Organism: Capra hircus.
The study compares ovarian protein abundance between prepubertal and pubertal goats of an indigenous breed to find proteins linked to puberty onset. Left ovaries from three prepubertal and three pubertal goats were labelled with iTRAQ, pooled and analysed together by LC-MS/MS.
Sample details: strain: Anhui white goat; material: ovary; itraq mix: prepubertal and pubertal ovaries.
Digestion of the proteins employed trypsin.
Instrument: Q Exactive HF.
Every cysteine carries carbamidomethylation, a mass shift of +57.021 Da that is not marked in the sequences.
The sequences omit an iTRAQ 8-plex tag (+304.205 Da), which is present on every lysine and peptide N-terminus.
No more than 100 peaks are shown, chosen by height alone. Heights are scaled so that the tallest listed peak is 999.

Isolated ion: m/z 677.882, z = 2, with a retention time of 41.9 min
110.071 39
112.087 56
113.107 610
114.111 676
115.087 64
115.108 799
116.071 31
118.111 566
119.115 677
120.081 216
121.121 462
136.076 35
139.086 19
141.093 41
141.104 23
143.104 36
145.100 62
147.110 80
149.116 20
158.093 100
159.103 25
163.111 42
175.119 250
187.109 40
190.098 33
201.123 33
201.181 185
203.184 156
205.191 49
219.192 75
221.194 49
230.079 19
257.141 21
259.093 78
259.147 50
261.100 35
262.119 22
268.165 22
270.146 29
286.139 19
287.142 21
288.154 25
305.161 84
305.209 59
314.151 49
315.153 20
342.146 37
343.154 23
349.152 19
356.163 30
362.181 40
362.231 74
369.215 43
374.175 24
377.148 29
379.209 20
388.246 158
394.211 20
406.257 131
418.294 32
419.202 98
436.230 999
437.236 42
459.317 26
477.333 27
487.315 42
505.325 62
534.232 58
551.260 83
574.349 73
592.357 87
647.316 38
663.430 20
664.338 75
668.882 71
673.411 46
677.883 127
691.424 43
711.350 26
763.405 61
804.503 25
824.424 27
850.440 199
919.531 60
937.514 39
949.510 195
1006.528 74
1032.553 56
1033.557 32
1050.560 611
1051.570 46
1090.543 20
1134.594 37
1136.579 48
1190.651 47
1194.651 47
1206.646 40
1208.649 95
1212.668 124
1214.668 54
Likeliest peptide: TVSVLN[Deamidated]GGFR
Reliability: 99%
Explained intensity: 66% | Observed mass: 1353.749 Da
Ion assignments: 112.087 (immonium R-NH3), 113.107 (reporter), 114.111 (reporter), 115.108 (reporter), 118.111 (reporter), 119.115 (reporter), 121.121 (reporter), 158.093 (y1-NH3), 175.119 (y1), 187.109 (internal VS), 262.119 (internal GGF), 286.139 (internal LN[Deamidated]G), 305.161 (y2-NH3), 305.209 (intact tag), 362.181 (y3-NH3), 379.209 (y3), 406.257 (b1), 419.202 (y4-NH3), 436.230 (y4), 437.236 (y4+i), 477.333 (a2), 487.315 (b2-H2O), 505.325 (b2), 534.232 (y5-NH3), 551.260 (y5), 574.349 (b3-H2O), 592.357 (b3), 647.316 (y6-NH3), 663.430 (a4), 664.338 (y6), 668.882 (prec-H2O(2+)), 673.411 (b4-H2O), 677.883 (prec(2+)), 691.424 (b4), 763.405 (y7), 804.503 (b5), 850.440 (y8), 919.531 (b6), 949.510 (y9)